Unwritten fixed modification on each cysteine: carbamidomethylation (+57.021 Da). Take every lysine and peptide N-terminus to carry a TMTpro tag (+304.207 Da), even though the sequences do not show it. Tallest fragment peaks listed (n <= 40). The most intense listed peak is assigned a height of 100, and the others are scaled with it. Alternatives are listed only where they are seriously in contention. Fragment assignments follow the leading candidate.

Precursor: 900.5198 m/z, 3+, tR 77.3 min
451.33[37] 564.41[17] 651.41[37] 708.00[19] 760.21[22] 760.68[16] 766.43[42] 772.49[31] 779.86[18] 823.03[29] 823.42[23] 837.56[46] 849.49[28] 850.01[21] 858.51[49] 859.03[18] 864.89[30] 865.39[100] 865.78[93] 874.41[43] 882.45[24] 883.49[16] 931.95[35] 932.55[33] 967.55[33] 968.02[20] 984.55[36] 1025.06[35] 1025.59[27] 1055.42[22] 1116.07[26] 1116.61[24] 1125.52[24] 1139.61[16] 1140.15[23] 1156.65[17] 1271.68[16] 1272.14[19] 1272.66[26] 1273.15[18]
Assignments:
858.51 → b11^2
837.56 → y5
766.43 → y4
651.41 → y3
451.33 → y1
984.55 → y6
1025.06 → b14^2
931.95 → b12^2
967.55 → b13^2
772.49 → b9^2
823.03 → b10^2
849.49 → b11-H2O^2
1116.07 → b16-H2O^2
1125.52 → b16^2
708.00 → b8^2
1156.65 → y8
564.41 → y2
1139.61 → y8-NH3
Top candidate: KVAVSYGTETAFADSLK
Posterior probability: 0.99
Chemical formula: C104[13C]21H202N22[15N]6O36 | Calculated mass: 2698.5363 Da | Error: +0.5 ppm | Explained intensity: 46% | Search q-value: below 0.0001 | Source protein: UPF0182 protein KY5_5326 (KY5_5326, A0A291QFT9) | Location: 857-873 | Organism: Streptomyces formicae

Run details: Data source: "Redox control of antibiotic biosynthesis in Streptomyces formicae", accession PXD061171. This sample is of Streptomyces formicae origin. The sample: material: whole-cell biomass; medium: SFM agar; time: 5 days growth. Cleaved with trypsin. The peptide ions were fragmented by CID; the mass spectrometer was Orbitrap Eclipse. Fragment masses are of low resolution, good to about 0.5 m/z.